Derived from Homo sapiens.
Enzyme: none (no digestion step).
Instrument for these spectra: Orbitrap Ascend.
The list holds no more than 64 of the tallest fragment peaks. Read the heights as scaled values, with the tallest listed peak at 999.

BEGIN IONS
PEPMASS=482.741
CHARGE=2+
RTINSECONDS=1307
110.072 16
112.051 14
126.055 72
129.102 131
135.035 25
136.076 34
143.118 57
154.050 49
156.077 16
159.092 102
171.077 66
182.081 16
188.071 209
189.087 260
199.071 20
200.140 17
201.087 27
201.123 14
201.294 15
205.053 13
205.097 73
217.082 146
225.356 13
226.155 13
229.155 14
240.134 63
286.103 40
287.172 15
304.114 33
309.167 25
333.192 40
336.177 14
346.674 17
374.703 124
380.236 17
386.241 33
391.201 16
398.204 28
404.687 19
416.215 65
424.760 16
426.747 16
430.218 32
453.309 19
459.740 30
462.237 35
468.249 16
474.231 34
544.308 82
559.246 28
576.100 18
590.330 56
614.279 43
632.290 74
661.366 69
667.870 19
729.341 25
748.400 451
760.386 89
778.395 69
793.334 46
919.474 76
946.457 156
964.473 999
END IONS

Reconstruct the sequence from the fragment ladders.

The precursor at m/z 482.741, charge 2+, has a neutral mass of 963.467 Da.

y ladder (C-terminus first), start = water + proton (19.018):
y1 205.097: +186.079 = W
y2 333.192: +128.095 = K
y3 462.237: +129.045 = E
y4 590.330: +128.093 = K
y5 661.366: +71.036 = A
y6 748.400: +87.034 = S
The whole peptide (MH+) lies 216.07 above the last y ion, matching a gap, perhaps C + L/I, or D + T, or E + S

We read the b series from the N-terminus, starting from a proton (1.007):
b2 217.082: +216.075 = a gap, perhaps C + L/I, or D + T, or E + S
b3 304.114: +87.032 = S
b 632.290: +328.176 = a gap that this step does not resolve
b 760.386: +128.096 = K
Gap between the last b ion and the whole peptide (MH+, less water): 186.08 = W

From these steps alone: (216.075 Da)SAKEKW.

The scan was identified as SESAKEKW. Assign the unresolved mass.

SE weighs 216.075, for the gap of 216.075.
The whole peptide comes to 963.466 Da, against 963.467 measured.

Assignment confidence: 0.99
Matched peaks:
205.097	y1
333.192	y2
462.237	y3
590.330	y4
661.366	y5
748.400	y6
374.703	y6^2
217.082	b2
304.114	b3
632.290	b6
760.386	b7
430.218	y7-H2O^2
199.071	b2-H2O
286.103	b3-H2O
614.279	b6-H2O
189.087	a2
474.231	prec-NH3^2
964.473	prec
287.172	int(SAK)
386.241	int(KEK)
416.215	int(ESAK)
159.092	W immonium